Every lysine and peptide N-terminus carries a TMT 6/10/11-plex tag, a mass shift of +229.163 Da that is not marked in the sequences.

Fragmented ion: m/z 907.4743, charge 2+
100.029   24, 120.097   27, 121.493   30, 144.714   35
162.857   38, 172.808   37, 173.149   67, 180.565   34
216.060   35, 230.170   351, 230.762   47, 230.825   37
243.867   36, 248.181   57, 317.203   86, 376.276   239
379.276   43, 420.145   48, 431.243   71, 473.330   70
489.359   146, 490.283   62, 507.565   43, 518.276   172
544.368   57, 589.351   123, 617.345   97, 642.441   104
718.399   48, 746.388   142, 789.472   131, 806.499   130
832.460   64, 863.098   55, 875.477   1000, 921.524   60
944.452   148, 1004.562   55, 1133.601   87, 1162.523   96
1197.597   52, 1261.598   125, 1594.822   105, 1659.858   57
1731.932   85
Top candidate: SNSVEM[Oxidation]DW[Dioxidation]VLK (90%)
Mods: oxidation on M6 and dioxidation on W8; Theoretical neutral mass: 1812.9333 Da; Share of listed intensity explained: 72%; Bond coverage: 9 of 10; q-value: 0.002; Protein match: Heteroous nuclear ribonucleoprotein H2 (HNRNPH2, A0A8C0RFV7); Protein positions: 88-98
Ions assigned: 230.170 (tag ion), 317.203 (b1), 376.276 (y1), 431.243 (b2), 489.359 (y2), 490.283 (a3), 518.276 (b3), 589.351 (a4), 617.345 (b4), 746.388 (b5), 789.472 (y4-NH3), 806.499 (y4), 875.477 (precursor-CH4SO^2+), 921.524 (y5), 944.452 (b7-CH4SO), 1004.562 (y6-CH4SO), 1133.601 (y7-CH4SO), 1162.523 (b8-CH4SO), 1197.597 (y7), 1261.598 (b9-CH4SO)

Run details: Species of origin: Canis lupus familiaris. APEX2 biotin-phenol labelling, SP3 digestion with trypsin, TMT10plex labelling, high-pH fractionation into 6 fractions, nanoLC on Orbitrap Fusion Lumos, data-dependent acquisition. Proteolysis was carried out with trypsin. Recorded on Orbitrap Fusion Lumos.